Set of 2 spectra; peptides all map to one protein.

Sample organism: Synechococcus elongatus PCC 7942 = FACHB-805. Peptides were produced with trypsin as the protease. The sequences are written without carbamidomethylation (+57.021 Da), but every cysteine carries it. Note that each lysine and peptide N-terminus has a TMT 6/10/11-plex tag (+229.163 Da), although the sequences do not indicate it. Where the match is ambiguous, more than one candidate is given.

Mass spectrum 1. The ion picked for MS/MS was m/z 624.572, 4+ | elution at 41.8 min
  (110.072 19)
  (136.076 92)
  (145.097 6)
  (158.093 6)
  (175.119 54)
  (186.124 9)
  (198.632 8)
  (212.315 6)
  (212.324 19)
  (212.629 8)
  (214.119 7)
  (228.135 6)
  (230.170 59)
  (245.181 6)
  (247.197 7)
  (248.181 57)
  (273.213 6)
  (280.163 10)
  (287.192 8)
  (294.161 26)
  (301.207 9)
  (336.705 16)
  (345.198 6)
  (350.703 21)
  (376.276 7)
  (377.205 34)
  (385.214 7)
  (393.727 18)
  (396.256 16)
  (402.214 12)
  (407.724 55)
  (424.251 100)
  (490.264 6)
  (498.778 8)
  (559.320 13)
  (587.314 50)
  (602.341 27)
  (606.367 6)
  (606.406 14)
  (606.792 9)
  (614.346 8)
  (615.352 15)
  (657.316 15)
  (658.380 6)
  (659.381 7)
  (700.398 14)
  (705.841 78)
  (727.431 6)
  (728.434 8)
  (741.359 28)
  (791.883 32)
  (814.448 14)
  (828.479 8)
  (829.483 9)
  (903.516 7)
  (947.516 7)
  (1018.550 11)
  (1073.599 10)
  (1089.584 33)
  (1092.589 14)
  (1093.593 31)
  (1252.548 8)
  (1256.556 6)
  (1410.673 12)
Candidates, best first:
1) GHYLNVTAPTCEEMMKR | 99%
Marked peaks:
110.072: H immonium
136.076: Y immonium
158.093: y1-NH3
175.119: y1
186.124: internal NV-CO
212.629: b2²⁺
214.119: internal NV
228.135: internal LN
230.170: whole tag
287.192: b1
294.161: b3²⁺
350.703: b4²⁺
396.256: a2
407.724: b5²⁺
424.251: b2
490.264: internal YLNV
498.778: b7-H2O²⁺
559.320: a3
587.314: b3
606.792: y7²⁺
657.316: y8²⁺
700.398: b4
705.841: y9²⁺
741.359: y10²⁺
791.883: y11²⁺
814.448: b5
1410.673: y9

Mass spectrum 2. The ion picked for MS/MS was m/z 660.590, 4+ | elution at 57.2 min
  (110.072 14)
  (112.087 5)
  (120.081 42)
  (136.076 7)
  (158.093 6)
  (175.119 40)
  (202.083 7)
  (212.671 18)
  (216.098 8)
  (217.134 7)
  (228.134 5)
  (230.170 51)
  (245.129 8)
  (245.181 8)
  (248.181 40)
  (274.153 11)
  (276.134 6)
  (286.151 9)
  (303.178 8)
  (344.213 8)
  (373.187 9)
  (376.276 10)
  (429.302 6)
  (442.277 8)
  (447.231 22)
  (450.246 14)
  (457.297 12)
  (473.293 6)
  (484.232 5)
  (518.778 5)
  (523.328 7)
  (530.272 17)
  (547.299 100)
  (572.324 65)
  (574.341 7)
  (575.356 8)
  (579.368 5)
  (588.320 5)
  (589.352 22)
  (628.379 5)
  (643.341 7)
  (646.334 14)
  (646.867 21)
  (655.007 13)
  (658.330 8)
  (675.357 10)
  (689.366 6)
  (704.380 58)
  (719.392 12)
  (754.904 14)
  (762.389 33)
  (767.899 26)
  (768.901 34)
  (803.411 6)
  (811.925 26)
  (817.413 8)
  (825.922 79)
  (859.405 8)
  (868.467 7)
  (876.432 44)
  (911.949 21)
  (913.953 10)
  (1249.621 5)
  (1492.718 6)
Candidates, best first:
1) GGLDFTKDDENINSQPFQR | 99%
Marked peaks:
112.087: R-NH3 immonium
120.081: F immonium
158.093: y1-NH3
175.119: y1
202.083: internal NS
216.098: internal SQ
217.134: internal PF-CO
228.134: internal NI
230.170: whole tag
245.129: internal PF
274.153: y4²⁺
276.134: internal FQ
286.151: y2-NH3
303.178: y2
344.213: b2
373.187: y6-NH3²⁺
429.302: a3
450.246: y3
457.297: b3
473.293: internal KD
530.272: y4-NH3
547.299: y4
572.324: b4
574.341: internal TKD
588.320: internal KDD
589.352: b7²⁺
646.867: b8²⁺
658.330: y5-NH3
675.357: y5
689.366: internal TKDD
704.380: b9²⁺
719.392: b5
762.389: y6
768.901: b10²⁺
817.413: b11-NH3²⁺
825.922: b11²⁺
859.405: y7-NH3
876.432: y7

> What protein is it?
Ribulose bisphosphate carboxylase large chain (cbbL, Q31NB3).

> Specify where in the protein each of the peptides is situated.
GGLDFTKDDENINSQPFQR (192-210), GHYLNVTAPTCEEMMKR (234-250).

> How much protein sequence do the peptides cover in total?
36 of its 472 residues (8%).